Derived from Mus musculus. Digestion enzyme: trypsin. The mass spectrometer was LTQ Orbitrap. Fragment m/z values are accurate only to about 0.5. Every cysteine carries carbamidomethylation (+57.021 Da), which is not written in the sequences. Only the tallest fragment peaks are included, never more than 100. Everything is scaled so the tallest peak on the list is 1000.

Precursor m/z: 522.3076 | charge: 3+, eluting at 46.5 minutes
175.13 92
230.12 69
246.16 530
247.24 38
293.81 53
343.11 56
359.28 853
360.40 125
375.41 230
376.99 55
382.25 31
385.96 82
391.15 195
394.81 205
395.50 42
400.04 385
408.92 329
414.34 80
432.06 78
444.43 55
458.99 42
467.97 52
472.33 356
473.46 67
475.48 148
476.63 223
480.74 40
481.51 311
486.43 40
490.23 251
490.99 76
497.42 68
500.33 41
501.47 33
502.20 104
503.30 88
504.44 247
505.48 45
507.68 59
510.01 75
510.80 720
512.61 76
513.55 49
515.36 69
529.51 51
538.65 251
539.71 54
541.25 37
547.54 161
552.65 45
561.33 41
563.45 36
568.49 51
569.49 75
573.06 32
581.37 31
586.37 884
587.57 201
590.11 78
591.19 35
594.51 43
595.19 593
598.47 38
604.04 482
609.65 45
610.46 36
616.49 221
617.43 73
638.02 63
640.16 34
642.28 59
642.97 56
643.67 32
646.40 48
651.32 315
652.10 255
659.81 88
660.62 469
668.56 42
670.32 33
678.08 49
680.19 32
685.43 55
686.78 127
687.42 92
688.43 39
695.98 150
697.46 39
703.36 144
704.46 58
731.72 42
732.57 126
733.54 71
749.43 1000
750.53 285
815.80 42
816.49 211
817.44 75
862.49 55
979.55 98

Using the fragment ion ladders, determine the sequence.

The 3+ precursor at m/z 522.3076 corresponds to a neutral mass of 1563.901 Da.

y series, read from the C-terminus, starting from water plus a proton (19.018):
y1 175.13: +156.11 = R
y2 246.16: +71.03 = A
y3 359.28: +113.12 = L/I
y4 472.33: +113.05 = L/I
y5 586.37: +114.04 = N
y6 749.43: +163.06 = Y
y7 862.49: +113.06 = L/I
From the final y ion to the whole peptide (MH+): 702.42 = unidentified residues

b-ion ladder, read starting at the N-terminus, from a single proton (1.007):
b2 230.12: +229.11 = possibly D + N, or K/Q + T
b? 515.36: +285.24 = possibly E + R, or V + W
b? 616.49: +101.13 = T
b? 703.36: +86.87 = S
b? 816.49: +113.13 = L/I
b? 979.55: +163.06 = Y

These steps get as far as <gap 229.11><gap 285.24>TSLYNLLAR, leaving the gaps open. Each L may be isoleucine.

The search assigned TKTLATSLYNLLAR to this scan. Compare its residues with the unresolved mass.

Gap 229.11 -> TK (229.143)
Gap 285.24 -> TLA (285.169)
Its calculated mass is 1563.898 Da, and the precursor gives 1563.901.

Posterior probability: 99%
Peak labels: 175.13 y1+, 230.12 b2+, 246.16 y2+, 359.28 y3+, 360.40 y3+ M+1, 375.41 y6++, 408.92 b8++, 472.33 y4+, 473.46 y4+ M+1, 475.48 y8++, 481.51 b9-H2O++, 490.23 b9++, 515.36 b5+, 547.54 b10++, 561.33 y10++, 586.37 y5+, 604.04 b11++, 616.49 b6+, 617.43 b6+ M+1, 660.62 b12++, 685.43 b7-H2O+, 695.98 b13++, 703.36 b7+, 704.46 b7+ M+1, 732.57 y13++, 749.43 y6+, 750.53 y6+ M+1, 816.49 b8+, 817.44 b8+ M+1, 862.49 y7+, 979.55 b9+